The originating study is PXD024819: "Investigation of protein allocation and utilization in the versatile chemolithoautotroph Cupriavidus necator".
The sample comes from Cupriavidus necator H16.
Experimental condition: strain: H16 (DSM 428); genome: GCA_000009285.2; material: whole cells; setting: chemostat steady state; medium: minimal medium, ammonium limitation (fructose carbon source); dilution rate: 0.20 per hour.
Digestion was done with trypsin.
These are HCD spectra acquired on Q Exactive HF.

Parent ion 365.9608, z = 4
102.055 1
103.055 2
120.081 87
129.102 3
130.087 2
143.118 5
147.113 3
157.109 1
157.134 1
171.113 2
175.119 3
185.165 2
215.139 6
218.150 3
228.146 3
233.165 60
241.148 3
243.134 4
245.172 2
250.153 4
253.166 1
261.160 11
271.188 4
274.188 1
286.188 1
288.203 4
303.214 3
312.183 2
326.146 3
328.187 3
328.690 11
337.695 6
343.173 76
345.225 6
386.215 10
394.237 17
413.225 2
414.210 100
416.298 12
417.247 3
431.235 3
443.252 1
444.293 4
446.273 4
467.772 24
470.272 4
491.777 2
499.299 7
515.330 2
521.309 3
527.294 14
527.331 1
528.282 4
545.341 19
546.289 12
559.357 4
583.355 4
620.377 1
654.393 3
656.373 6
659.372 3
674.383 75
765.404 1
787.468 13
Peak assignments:
E immonium	102.055
F immonium	120.081
y1-H2O	129.102
y1-NH3	130.087
y1	147.113
internal IE-CO	215.139
b2	228.146
internal IF-CO	233.165
internal IE	243.134
internal IF	261.160
y2-NH3	286.188
y2	303.214
y7 3+	312.183
b3-NH3	326.146
y5-H2O 2+	328.690
y5 2+	337.695
b3	343.173
a4	386.215
y6 2+	394.237
b4	414.210
y3	416.298
y7 2+	467.772
a5	499.299
b5	527.294
y4-H2O	527.331
internal EELR	528.282
y4	545.341
y5-H2O	656.373
y5	674.383
y6	787.468
Assignment: RADAIFIEELRK (confidence 0.99)
Modifications: none
Monoisotopic mass: 1459.8147 Da
Error: -0.4 ppm
Bond coverage: 10 of 11
Source protein: GMP synthase [glutamine-hydrolyzing] (guaA, Q0KA43)
Residues: 421-432
Organism: Cupriavidus necator
Neutral mass: 1459.814 Da
Order not fixed by the main ion series: R1-A2